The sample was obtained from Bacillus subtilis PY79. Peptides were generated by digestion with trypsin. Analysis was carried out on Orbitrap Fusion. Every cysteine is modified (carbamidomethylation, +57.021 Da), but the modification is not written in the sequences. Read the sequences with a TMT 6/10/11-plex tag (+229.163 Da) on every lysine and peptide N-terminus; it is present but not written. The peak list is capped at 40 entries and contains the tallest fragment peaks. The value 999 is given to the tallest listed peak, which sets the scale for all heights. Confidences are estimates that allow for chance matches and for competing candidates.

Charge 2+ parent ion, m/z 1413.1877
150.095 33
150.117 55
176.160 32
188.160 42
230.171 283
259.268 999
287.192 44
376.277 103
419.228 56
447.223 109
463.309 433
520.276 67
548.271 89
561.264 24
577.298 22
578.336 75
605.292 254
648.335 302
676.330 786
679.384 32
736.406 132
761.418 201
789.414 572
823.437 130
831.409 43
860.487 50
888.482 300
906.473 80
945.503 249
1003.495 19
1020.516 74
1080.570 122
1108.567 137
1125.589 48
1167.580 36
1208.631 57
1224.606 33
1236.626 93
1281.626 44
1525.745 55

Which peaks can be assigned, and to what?
230.171 whole tag
287.192 b1
376.277 y1
419.228 a2
447.223 b2
463.309 y2
520.276 a3
548.271 b3
577.298 a4
578.336 y3
605.292 b4
648.335 a5
676.330 b5
679.384 y4
736.406 y5
761.418 a6
789.414 b6
823.437 y6
860.487 a7
888.482 b7
906.473 y7-64
945.503 b8
1020.516 y8-64
1080.570 a9
1108.567 b9
1167.580 y9-64
1208.631 a10
1224.606 y10-64
1236.626 b10
1281.626 y11-64
1525.745 y13-64

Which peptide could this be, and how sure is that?
1. GCTGAIVGYQPFGGFNM(ox)SGTDSK [firm, 99%]

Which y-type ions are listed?
y1, y2, y3, y4, y5 and y6.